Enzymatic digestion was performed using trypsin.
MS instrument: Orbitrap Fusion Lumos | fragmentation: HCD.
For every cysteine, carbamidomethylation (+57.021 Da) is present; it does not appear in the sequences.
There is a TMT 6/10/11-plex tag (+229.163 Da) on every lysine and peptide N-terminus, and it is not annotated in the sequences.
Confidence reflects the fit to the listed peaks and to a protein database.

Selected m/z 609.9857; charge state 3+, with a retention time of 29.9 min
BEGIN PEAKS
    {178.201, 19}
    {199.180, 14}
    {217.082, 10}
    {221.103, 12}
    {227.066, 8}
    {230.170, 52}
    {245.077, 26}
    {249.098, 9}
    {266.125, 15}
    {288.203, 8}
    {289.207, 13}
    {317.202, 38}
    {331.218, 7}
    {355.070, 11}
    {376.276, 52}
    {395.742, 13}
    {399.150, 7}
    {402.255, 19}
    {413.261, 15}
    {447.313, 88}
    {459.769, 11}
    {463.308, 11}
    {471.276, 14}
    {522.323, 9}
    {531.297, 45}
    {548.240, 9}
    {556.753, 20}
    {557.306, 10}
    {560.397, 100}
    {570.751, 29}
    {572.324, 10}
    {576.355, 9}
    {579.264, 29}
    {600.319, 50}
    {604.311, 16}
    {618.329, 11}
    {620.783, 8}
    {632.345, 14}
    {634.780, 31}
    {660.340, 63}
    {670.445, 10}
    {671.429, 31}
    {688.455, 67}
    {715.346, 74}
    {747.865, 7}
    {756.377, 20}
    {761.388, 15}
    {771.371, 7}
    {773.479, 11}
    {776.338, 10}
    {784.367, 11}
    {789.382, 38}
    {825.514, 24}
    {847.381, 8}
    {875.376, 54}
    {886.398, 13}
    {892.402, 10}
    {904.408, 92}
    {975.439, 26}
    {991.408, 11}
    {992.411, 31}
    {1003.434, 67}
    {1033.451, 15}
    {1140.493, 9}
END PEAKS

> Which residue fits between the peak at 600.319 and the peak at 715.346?
They sit 115.027 apart, and that matches asparagine (N) with deamidation (residue mass 115.027).

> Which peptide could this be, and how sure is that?
1. SPGEN[Deamidated]CQHQLAK, probability 99%

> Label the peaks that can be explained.
y1: 376.276
y2: 447.313
y3: 560.397
y4: 688.455
y5: 825.514
y5^2: 413.261
y7^2: 557.306
y11^2: 756.377
b1: 317.202
b3: 471.276
b4: 600.319
b5: 715.346
b6: 875.376
b7: 1003.434
b8: 1140.493
b8^2: 570.751
b9^2: 634.780
y4-H2O: 670.445
y4-NH3: 671.429
y11-NH3^2: 747.865
a1: 289.207
a4: 572.324
a6: 847.381
a7: 975.439
prec-NH3^3: 604.311
int EN[Deamidated]-CO: 217.082
int EN[Deamidated]-H2O: 227.066
int EN[Deamidated]: 245.077
int QH: 266.125
int PGEN[Deamidated]: 399.150
intact tag: 230.170

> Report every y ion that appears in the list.
y1, y2, y3, y4, y5, y7 and y11.

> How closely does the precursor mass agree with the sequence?
Theoretical m/z = 609.9856, thus error = +0.1 ppm.

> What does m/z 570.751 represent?
m/z 570.751 is identified as b8^2, representing the first 8 residues (SPGENCQH), charge 2+.